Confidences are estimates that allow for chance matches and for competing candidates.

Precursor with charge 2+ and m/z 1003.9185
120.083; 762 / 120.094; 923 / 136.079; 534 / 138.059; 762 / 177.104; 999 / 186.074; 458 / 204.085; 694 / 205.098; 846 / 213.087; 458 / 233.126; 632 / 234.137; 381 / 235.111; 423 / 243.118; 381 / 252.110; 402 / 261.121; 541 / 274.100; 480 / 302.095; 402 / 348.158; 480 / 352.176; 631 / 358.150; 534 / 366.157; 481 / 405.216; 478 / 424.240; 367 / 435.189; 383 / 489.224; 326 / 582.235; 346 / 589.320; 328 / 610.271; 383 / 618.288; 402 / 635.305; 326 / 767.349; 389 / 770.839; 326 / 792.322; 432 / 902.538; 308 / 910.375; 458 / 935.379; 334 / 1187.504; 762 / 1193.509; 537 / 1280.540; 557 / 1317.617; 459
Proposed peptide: GFFDPYSSSLNHWDSTF - probable
Mods: none; Chemical formula: C94H119N21O29; Calculated monoisotopic mass: 2005.8483 Da; Mass error: -12.9 ppm; Intensity explained: 8%; Cleavages seen: 3 of 16; Observed mass: 2005.822 Da
Peak identities: 792.32 = y6; 1193.51 = y10; 1280.54 = y11

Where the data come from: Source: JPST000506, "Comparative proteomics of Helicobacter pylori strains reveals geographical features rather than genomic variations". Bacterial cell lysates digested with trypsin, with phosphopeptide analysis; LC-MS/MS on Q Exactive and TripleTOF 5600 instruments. Sample details: organism: Helicobacter pylori. Digestion was done with trypsin.